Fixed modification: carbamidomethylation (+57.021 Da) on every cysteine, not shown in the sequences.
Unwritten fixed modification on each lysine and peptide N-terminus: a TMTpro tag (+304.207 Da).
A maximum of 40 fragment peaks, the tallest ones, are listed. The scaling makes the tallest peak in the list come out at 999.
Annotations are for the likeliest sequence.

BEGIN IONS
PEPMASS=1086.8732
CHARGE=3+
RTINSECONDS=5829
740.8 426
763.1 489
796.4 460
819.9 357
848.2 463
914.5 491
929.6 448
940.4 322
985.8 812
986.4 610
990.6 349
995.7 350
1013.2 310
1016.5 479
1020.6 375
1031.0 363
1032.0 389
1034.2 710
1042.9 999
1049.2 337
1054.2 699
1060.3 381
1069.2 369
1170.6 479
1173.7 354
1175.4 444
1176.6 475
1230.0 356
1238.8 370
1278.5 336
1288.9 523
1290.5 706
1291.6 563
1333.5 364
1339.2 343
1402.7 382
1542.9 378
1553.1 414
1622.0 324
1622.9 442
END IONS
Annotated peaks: 1042.9 [b14++]; 1290.5 [b7+]; 986.4 [b13++]; 1291.6 [b7+ isotope]; 914.5 [y9+]; 763.1 [b9++]; 1176.6 [b6+]; 848.2 [b11++]; 929.6 [b12++]; 1175.4 [y11+]; 1542.9 [b24++]; 990.6 [b5+]; 1622.0 [y15+]
First choice: DYEFMWNPHLGYILTCPSNLGTGLR
Probability correct: 90%
Close rivals: none
Mods: only the fixed ones; Chemical formula: C142[13C]7H221N35[15N]2O41S2; Precursor mass error: +0.5 ppm; Bonds covered: 11 of 24; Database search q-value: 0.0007

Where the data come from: The sample was taken from Homo sapiens. Conditions of this sample: material: retina (macular punch inferior to fovea); mixed in multiplex: post-mortem interval 12 h and 18 h, 7 donors; fraction: high pH fraction 90% acetonitrile. Proteins were digested with trypsin. MS2 spectra: CID, acquired on Orbitrap Eclipse. Fragment tolerance: 0.5 m/z.